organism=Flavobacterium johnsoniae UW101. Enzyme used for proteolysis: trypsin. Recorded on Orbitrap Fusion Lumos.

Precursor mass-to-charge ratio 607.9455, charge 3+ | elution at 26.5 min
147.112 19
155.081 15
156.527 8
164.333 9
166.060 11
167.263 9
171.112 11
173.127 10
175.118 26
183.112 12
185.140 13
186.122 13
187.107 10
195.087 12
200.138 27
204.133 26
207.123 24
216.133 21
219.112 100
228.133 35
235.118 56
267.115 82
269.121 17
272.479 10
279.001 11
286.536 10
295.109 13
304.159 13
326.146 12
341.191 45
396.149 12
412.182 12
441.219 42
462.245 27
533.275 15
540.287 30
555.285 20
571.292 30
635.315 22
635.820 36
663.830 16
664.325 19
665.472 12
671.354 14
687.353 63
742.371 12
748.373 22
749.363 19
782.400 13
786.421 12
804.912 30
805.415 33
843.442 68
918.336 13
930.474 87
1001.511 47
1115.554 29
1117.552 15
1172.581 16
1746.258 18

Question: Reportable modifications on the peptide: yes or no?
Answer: No reportable modification.

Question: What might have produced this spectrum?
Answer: YMNSGPGNASGVFVHER - 99%

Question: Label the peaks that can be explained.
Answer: 930.474: y8; 267.115: a2; 843.442: y7; 687.353: y5; 1001.511: y9; 441.219: y3; 540.287: y4; 1115.554: y10; 175.118: y1; 635.315: y12^2+; 269.121: int. PGN; 663.830: y13^2+; 1172.581: y11; 295.109: b2; 304.159: y2; 786.421: y6; 326.146: int. GPGN

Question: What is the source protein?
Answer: Kynureninase (kynU, A5FMM4), residues 245 to 261.

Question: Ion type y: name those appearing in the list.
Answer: y1, y2, y3, y4, y5, y6, y7, y8, y9, y10, y11, y12 and y13.